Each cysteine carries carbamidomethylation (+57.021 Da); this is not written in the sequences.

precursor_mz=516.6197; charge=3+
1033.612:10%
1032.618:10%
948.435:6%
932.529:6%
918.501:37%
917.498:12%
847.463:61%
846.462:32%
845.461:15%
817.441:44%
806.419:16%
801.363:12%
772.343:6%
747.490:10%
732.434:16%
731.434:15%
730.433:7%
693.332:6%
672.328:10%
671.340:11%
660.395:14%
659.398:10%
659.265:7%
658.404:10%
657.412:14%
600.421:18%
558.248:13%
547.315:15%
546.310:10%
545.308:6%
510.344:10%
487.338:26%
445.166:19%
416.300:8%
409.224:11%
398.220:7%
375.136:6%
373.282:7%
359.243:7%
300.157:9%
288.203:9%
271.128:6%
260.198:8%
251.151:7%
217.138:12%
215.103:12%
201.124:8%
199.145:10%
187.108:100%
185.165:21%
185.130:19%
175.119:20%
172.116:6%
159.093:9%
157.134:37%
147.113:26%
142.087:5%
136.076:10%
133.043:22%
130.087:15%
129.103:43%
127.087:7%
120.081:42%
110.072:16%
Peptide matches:
- KADVEEEFLALRK - firm
Chemical formula: C69H114N18O22
Calculated monoisotopic mass: 1546.8355 Da
Precursor error: +1.1 ppm
Share of listed intensity explained: 21%
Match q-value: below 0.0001
Interpreted peaks: 120.08 (imm F); 129.10 (y1-H2O); 130.09 (y1-NH3); 147.11 (y1); 416.30 (y3); 487.34 (y4); 600.42 (y5); 672.33 (b6); 747.49 (y6); 801.36 (b7); 948.44 (b8)

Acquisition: Organism(s): Homo sapiens. Sample conditions: material: integrin adhesion complexes from keratinocytes; time: 72 h culture; extract: DTBP-crosslinked integrin adhesion complex isolation, in-gel trypsin digestion. Protease for the digest: trypsin. Data were collected on Q Exactive HF.